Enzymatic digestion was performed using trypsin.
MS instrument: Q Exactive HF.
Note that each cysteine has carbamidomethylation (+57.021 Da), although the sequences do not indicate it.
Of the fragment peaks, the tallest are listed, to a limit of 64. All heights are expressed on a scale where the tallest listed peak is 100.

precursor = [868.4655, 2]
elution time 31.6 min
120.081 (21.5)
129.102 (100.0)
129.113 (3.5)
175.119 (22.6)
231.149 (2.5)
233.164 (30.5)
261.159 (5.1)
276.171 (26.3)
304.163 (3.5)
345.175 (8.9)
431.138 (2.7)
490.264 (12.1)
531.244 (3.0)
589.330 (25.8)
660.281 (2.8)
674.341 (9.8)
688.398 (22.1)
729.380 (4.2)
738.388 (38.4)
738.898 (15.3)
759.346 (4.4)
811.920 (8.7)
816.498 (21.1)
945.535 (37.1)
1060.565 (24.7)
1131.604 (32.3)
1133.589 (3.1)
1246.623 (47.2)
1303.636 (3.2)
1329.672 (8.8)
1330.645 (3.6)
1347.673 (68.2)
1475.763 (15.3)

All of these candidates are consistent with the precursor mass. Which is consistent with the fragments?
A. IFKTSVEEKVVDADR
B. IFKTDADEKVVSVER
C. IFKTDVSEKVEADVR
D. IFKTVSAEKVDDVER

Best fit: B

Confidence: firm, 99%
Peak identities: {"immonium F": 120.081, "immonium R": 129.113, "y1": 175.119, "a2": 233.164, "b2": 261.159, "internal-FK": 276.171, "y2": 304.163, "internal-KTD": 345.175, "internal-DADE": 431.138, "y4": 490.264, "y5": 589.330, "y12^2": 674.341, "y6": 688.398, "y13-18^2": 729.380, "y13^2": 738.388, "y14^2": 811.920, "y7": 816.498, "y8": 945.535, "y9": 1060.565, "y10": 1131.604, "y11": 1246.623, "y12-18": 1329.672, "y12-17": 1330.645, "y12": 1347.673, "y13": 1475.763}